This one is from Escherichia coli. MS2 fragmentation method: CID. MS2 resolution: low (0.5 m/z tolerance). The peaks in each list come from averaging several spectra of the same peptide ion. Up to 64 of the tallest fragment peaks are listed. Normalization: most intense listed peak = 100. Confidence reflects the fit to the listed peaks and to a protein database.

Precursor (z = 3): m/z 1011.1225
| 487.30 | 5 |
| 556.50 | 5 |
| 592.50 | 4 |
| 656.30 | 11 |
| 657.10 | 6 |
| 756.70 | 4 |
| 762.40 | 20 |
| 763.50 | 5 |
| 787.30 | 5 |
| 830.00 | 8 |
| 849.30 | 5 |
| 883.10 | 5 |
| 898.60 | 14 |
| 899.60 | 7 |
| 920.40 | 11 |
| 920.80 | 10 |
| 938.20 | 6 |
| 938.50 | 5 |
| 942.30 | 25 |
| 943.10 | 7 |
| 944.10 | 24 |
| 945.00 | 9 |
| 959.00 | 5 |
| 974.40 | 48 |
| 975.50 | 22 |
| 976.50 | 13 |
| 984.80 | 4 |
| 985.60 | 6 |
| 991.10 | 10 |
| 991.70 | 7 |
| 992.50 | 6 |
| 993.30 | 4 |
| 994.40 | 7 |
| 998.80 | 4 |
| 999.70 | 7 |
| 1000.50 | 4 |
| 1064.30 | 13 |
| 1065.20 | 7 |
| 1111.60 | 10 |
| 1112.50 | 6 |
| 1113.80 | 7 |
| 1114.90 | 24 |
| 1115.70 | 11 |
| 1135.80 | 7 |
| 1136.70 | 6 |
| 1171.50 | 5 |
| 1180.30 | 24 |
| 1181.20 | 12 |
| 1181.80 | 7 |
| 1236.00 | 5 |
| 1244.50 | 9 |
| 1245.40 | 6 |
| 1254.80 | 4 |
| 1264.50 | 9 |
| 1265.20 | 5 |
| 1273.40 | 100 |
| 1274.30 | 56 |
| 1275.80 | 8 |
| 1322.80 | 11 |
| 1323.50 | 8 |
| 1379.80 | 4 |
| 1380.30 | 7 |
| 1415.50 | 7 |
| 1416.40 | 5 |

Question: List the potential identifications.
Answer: {"AMANVGEMTLMSHFAEAEHPDGISGAMAR": "99%"}

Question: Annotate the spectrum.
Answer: 1273.40 is y(24)²⁺ | 974.40 is y(10) | 942.30 is y(18)²⁺ | 944.10 is y(27)³⁺ | 1114.90 is y(21)²⁺ | 1180.30 is y(22)²⁺ | 975.50 is y(10) iso1 | 762.40 is y(8) | 898.60 is y(17)²⁺ | 1064.30 is y(20)²⁺ | 656.30 is b(7)-NH3 or y(13)²⁺ | 1322.80 is y(25)²⁺ | 920.40 is y(26)³⁺ | 1111.60 is y(11) | 1244.50 is y(23)²⁺ | 830.00 is y(16)²⁺ | 1112.50 is y(11) iso1 | 763.50 is y(8) iso1 | 1379.80 is y(26)²⁺

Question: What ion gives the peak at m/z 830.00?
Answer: For m/z 830.00, the assignment is y(16)²⁺: the last 16 residues (FAEAEHPDGISGAMAR), charge 2+.

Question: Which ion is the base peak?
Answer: Assignment for m/z 1273.40: y(24)²⁺, i.e. the last 24 residues (GEMTLMSHFAEAEHPDGISGAMAR), charge 2+.